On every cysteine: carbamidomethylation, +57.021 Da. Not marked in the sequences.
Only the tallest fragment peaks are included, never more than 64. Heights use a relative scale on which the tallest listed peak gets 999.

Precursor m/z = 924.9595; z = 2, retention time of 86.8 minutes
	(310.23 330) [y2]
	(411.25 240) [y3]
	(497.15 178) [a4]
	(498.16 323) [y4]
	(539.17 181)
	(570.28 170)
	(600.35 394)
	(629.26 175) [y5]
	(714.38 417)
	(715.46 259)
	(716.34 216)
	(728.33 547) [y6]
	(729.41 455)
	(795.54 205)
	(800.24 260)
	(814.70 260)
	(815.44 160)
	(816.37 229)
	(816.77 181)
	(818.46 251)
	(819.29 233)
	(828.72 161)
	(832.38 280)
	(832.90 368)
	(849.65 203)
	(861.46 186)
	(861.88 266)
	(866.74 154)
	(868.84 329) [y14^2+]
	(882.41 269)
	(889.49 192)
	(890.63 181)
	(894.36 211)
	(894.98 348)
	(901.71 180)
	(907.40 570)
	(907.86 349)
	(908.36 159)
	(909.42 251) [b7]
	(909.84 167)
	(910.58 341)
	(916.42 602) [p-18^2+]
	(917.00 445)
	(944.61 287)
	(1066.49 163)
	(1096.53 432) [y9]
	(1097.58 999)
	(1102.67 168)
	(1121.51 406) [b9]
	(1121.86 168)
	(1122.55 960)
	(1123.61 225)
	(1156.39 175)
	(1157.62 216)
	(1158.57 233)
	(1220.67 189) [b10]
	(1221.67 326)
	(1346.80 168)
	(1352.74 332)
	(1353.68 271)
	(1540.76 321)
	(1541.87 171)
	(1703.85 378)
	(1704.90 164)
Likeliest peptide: ITYFLDRPDVMSTYK
Probability: 99%
Mass error: -4.5 ppm
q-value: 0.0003
Source protein: Aminopeptidase N (AB1Y20_007280, A0AB34IX24)
Residues: 163-177
Protein's organism: Prymnesium parvum
Residues whose order the peaks leave open: T2-D6, P8-D9, Y14-K15

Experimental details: Organism of origin: Prymnesium parvum. Sample conditions: strain: 12B1; material: lyophilized cell pellet; extract: tryptic peptides (urea/SDS lysate). enzyme=trypsin. Instrument: Orbitrap Fusion, CID. Fragment masses are of low resolution, good to about 0.5 m/z.